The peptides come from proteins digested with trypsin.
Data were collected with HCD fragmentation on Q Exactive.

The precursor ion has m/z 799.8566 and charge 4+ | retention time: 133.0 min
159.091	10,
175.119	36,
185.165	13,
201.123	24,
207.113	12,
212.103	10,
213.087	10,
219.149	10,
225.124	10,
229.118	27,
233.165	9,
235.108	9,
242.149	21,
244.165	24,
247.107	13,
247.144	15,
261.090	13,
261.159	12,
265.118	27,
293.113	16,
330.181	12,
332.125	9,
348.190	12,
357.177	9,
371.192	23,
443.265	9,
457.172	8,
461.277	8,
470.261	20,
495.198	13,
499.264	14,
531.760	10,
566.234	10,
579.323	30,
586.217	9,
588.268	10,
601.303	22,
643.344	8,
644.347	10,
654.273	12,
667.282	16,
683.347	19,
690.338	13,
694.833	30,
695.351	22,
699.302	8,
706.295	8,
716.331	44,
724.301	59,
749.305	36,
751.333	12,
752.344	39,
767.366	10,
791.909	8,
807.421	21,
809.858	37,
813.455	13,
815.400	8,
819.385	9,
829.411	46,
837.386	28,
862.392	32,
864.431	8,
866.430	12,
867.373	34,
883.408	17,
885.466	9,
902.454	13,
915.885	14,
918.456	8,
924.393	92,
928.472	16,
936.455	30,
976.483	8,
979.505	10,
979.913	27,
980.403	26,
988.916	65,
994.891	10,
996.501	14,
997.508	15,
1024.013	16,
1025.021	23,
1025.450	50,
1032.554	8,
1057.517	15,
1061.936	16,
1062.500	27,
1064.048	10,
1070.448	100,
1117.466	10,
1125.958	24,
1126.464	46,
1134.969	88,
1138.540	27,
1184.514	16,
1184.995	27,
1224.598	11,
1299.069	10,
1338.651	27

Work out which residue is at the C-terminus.
The residue is arginine (R).

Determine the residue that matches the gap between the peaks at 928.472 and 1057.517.
The residue matching the gap of 129.045 is glutamate (E), residue mass 129.043.

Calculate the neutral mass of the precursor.
A neutral mass of 3195.397 Da follows from (m/z − 1.00728) × 4.

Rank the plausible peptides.
1) IQEVMDLVEYENDDDFEDRFDEFKR (very high)

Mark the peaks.
y1 175.119 | y4 579.323 | y7(2+) 499.264 | y10(2+) 694.833 | y11(2+) 752.344 | y12(2+) 809.858 | y13(2+) 867.373 | y14(2+) 924.393 | y15(2+) 988.916 | y16(2+) 1070.448 | y17(2+) 1134.969 | y18(2+) 1184.514 | b2 242.149 | b3 371.192 | b4 470.261 | b5 601.303 | b6 716.331 | b7 829.411 | b8 928.472 | b9 1057.517 | y7-H2O 979.505 | y14-NH3(2+) 915.885 | y15-H2O(2+) 979.913 | y15-NH3(2+) 980.403 | y16-NH3(2+) 1061.936 | y17-H2O(2+) 1125.958 | y17-NH3(2+) 1126.464 | b2-NH3 225.124 | b6-NH3 699.302 | EV-CO internal 201.123 | EV internal 229.118 | EY-CO internal 265.118 | EY internal 293.113 | QEV internal 357.177
Likely interfering peptide: LFSLLYLSEDNER, charge 2, m/z 799.91; its peaks: b2 261.159 | b3 348.190 | b4 461.277 | y6 749.305 | y7 862.392 | y8 1025.450 | y9 1138.540 | y11 1338.651